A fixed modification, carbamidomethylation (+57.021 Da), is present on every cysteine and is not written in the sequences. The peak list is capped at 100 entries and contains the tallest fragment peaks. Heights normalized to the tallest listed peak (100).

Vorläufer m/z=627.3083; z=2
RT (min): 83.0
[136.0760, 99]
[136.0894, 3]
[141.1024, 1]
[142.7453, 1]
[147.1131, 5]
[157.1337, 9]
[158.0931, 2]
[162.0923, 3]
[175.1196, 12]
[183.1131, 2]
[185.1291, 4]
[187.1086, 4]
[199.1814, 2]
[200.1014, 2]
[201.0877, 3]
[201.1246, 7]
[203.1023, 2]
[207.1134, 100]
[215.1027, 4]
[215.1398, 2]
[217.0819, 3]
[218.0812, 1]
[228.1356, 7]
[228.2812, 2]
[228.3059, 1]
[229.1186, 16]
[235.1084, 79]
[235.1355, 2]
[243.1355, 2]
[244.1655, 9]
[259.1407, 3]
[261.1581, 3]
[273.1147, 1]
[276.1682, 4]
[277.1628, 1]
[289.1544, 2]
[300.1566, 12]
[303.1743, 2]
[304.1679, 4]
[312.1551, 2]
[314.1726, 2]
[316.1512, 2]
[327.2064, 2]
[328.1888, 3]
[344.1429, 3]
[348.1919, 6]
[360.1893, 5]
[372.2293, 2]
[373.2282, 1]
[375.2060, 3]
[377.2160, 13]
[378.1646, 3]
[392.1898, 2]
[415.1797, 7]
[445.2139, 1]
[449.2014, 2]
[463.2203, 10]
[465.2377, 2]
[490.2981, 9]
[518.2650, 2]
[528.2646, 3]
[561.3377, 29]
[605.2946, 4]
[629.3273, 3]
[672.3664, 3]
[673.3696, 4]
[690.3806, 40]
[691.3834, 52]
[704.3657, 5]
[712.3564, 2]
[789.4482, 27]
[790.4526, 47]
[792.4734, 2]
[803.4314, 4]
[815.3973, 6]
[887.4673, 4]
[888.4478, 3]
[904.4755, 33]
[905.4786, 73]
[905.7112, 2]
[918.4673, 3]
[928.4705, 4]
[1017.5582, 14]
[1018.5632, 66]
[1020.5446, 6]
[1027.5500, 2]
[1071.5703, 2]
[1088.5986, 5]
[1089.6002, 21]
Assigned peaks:
* 147.1131 = y1+ +K
* 244.1655 = y2+ +P
* 375.2060 = y3+ +M
* 605.2946 = y5+ +TE
* 704.3657 = y6+ +V
* 803.4314 = y7+ +V
* 918.4673 = y8+ +D
* 235.1084 = b2+ +SF
* 207.1134 = a2+
* 314.1726 = internal DVV
* 316.1512 = internal TDV
Top candidate: SFTDVVTEMPK [0.99]
Modified residues: none
Calculated mass: 1252.6009 Da
Error: +0.9 ppm
Share of listed intensity explained: 22%
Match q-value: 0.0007
From protein: DNA/RNA non-specific endonuclease domain-containing protein (A0A8R1WHH6)
Location: 383-393
Protein's organism: Bombyx mori
Neutral mass: 1252.602 Da
Order not shown by the fragments: S1-F2, T7-E8
Apparently also in the isolation window: YALDVEAITTR (2+, m/z 626.33): y1+ 175.1196, y2+ 276.1682, b3+ 348.1919, y3+ 377.2160, b4+ 463.2203, y4+ 490.2981, y5+ 561.3377, y6+ 690.3806, y7+ 789.4482, y8+ 904.4755, y9+ 1017.5582, y10+ 1088.5986

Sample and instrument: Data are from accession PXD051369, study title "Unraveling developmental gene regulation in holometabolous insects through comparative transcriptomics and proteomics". Source species: Bombyx mori. Experimental condition: material: whole animal; time: pupa, day 3 post-pupation; stage: pupa. The protein sample was treated with trypsin for digestion. Fragmentation by HCD; spectra measured on Orbitrap Exploris 480.